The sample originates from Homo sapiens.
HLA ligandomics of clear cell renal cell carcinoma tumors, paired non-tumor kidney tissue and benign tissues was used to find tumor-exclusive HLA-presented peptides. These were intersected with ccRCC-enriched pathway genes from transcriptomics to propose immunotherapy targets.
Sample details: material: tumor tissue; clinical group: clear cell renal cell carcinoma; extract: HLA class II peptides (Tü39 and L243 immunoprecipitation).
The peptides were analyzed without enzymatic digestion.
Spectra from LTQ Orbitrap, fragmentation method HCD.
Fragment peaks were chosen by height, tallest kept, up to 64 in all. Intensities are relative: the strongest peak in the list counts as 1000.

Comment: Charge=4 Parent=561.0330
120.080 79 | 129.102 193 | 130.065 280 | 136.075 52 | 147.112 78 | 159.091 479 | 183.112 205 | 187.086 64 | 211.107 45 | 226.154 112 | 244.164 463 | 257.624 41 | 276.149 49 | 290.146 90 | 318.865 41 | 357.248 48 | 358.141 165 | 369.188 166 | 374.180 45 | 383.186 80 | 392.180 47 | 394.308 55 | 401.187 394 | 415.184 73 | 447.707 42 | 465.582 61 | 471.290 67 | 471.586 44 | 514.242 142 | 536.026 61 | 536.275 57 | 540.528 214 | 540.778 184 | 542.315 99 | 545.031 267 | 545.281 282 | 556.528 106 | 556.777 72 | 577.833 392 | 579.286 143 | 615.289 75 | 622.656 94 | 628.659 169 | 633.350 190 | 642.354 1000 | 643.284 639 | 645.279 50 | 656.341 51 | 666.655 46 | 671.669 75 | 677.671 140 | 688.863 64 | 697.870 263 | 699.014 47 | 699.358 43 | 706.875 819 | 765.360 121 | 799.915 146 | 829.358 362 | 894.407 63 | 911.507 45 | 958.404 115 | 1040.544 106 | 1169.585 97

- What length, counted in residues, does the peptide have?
  18 residues long.

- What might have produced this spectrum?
  #1 (pyro)-QVM(ox)REWEEAERQAKNLPK [99%]

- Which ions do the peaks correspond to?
  129.10 = y1-H2O, 147.11 = y1, 159.09 = immonium W, 183.11 = a2, 211.11 = b2, 226.15 = y2-H2O, 244.16 = y2, 257.62 = b4++, 318.87 = y8+++, 357.25 = y3, 358.14 = b3, 415.18 = b6++, 471.29 = y4, 471.59 = y12+++, 514.24 = b4, 542.32 = y9++, 545.03 = precursor-CH4SO++++, 545.28 = precursor-CH4SO++++ 13C, 556.53 = precursor-H2O++++, 556.78 = precursor-NH3++++, 577.83 = y10++, 579.29 = b5-CH4SO, 615.29 = a5, 628.66 = y15+++, 633.35 = y11-H2O++, 642.35 = y11++, 643.28 = b5, 666.66 = b16+++, 677.67 = y16+++, 697.87 = y12-H2O++, 706.88 = y12++, 765.36 = b6-CH4SO, 799.92 = y13++, 829.36 = b6, 894.41 = b7-CH4SO, 958.40 = b7

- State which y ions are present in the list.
  y1, y2, y3, y4, y8, y9, y10, y11, y12, y13, y15 and y16.

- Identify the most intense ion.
  m/z 642.354 corresponds to y11++, i.e. the last 11 residues (EAERQAKNLPK), charge 2+.

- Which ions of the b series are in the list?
  b2, b3, b4, b5, b6, b7 and b16.

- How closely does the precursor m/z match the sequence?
  Computed m/z 561.0325, giving +0.9 ppm error.